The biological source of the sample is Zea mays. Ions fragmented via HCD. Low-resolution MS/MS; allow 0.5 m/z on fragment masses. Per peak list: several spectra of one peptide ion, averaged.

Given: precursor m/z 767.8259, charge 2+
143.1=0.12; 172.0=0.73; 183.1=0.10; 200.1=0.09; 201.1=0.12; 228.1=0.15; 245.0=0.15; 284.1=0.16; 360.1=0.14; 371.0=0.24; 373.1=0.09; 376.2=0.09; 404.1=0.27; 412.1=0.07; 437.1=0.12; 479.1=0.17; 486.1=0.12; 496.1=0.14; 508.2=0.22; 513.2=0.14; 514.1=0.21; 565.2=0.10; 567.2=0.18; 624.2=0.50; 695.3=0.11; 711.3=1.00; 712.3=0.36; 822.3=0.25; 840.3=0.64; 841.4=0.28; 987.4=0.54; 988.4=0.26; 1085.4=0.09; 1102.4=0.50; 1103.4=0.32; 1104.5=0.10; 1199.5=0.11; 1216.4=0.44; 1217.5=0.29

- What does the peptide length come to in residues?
  Peptide length = 13 residues.

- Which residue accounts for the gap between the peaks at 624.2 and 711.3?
  They sit 87.1 apart, and that matches serine (S) (residue mass 87.0).

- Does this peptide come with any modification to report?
  No, none to report.

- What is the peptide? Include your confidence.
  #1 GNFNDFESGYEQK, 99%

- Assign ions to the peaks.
  - y3 +EQK, 404.1
- y4 +Y, 567.2
- y5 +G, 624.2
- y6 +S, 711.3
- y7 +E, 840.3
- y8 +F, 987.4
- y9 +D, 1102.4
- y10 +N, 1216.4
- b2 +GN, 172.0
- b6, 695.3
- y7-H2O, 822.3
- y9-NH3, 1085.4
- y10-NH3, 1199.5
- y6 iso1, 712.3
- y7 iso1, 841.4
- y8 iso1, 988.4
- y9 iso1, 1103.4
- y10 iso1, 1217.5

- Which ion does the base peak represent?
  Ion y6 is the peak at m/z 711.3: the last 6 residues (SGYEQK), charge 1+.

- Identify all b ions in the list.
  b2 and b6.